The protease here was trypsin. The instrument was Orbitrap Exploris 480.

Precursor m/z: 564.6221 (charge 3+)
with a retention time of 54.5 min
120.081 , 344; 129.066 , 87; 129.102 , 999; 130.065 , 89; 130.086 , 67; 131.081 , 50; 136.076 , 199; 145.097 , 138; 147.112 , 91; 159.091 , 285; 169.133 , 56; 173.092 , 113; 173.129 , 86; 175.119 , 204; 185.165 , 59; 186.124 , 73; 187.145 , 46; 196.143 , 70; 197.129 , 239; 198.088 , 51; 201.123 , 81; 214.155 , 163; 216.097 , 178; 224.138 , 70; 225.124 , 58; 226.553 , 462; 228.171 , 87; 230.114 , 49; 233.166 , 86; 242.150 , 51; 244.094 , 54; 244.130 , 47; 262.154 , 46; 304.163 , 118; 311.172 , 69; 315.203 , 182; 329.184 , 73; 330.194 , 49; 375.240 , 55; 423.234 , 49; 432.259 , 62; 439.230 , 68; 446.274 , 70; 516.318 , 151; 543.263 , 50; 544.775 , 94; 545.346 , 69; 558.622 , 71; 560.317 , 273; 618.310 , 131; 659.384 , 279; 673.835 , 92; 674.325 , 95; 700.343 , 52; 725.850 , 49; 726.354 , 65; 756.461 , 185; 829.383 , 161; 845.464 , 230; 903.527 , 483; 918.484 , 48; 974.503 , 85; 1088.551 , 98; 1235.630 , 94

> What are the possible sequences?
QLSQFNEWVQKER [0.99]

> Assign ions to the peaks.
y1 175.119, y2 304.163, y3 432.259, y4 560.317, y5 659.384, y5^2 330.194, y6 845.464, y6^2 423.234, y7 974.503, y8 1088.551, y8^2 544.775, y9 1235.630, y9^2 618.310, y11^2 725.850, b2 242.150, b3 329.184, y10-NH3^2 673.835, b2-H2O 224.138, b2-NH3 225.124, b3-H2O 311.172, b4-H2O 439.230, b6-H2O 700.343, b7-H2O 829.383, a2 214.155, parent-H2O^3 558.622, internal-LS-CO 173.129, internal-SQ-H2O 198.088, internal-LS 201.123, internal-SQ 216.097, internal-NE 244.094, imm(F) 120.081, imm(W) 159.091, y11^2 iso1 726.354